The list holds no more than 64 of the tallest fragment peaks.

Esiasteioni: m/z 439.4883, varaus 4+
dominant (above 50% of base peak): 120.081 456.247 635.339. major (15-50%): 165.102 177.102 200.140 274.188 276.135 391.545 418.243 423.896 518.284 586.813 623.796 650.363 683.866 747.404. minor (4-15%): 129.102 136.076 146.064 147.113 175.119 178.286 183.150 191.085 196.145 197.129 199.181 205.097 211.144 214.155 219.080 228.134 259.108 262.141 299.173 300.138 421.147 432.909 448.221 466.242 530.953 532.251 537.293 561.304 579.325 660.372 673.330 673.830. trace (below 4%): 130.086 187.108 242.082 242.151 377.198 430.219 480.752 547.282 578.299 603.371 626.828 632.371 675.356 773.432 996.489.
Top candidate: FQIPPHAELRYEVR
Confidence: 99%
Modified residues: none
Intensity explained: 58%
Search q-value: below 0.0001
Protein: Peptidyl-prolyl cis-trans isomerase FKBP4 (Fkbp4, P30416)
Residues: 235-248
Taxon: Mus musculus
Neutral mass: 1753.924 Da
Peak labels: 120.08 is Imm-F, 136.08 is Imm-Y, 175.12 is y1, 183.15 is int IP-CO, 211.14 is int IP, 214.16 is int QI-CO, 242.15 is int QI, 259.11 is b2-NH3, 274.19 is y2, 276.14 is b2, 391.55 is y9+++, 418.24 is y6++, 423.90 is y10+++, 456.25 is y11+++, 518.28 is y8++, 532.25 is int PPHAE, 578.30 is y9-NH3++, 586.81 is y9++, 626.83 is y10-NH3++, 635.34 is y10++, 675.36 is y11-NH3++, 683.87 is y11++

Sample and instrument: In terms of species, the sample is from Mus musculus. Digestion was done with trypsin. Mass spectrometer LTQ Orbitrap Elite, fragmentation HCD.